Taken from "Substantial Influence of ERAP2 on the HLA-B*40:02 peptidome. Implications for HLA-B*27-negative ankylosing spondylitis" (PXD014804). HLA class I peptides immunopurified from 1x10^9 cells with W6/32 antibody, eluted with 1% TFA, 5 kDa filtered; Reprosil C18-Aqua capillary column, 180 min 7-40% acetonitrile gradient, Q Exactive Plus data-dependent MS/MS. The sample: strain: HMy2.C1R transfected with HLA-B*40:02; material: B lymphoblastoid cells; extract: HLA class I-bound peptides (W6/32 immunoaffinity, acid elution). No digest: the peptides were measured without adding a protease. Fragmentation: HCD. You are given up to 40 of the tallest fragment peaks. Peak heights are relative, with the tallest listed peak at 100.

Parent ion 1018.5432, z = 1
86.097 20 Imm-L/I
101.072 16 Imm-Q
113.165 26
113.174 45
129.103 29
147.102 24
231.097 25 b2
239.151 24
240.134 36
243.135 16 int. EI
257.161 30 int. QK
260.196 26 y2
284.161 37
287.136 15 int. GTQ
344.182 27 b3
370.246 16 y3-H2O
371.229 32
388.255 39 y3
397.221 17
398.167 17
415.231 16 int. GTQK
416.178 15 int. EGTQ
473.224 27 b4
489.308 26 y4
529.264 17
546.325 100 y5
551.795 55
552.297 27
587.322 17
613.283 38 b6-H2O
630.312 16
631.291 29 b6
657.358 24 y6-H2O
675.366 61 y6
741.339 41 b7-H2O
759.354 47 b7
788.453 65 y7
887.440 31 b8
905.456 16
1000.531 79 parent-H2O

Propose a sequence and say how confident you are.
TEIEGTQKL
Estimated confidence: 0.99

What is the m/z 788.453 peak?
The peak at m/z 788.453 is assigned to y7, which represents the last 7 residues (IEGTQKL), charge 1+.

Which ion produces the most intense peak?
m/z 546.325 is y5: the last 5 residues (GTQKL), charge 1+.

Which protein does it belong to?
Protein-tyrosine kinase 2-beta (PTK2B, Q14289), residues 937 to 945.

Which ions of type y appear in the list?
y2, y3, y4, y5, y6 and y7.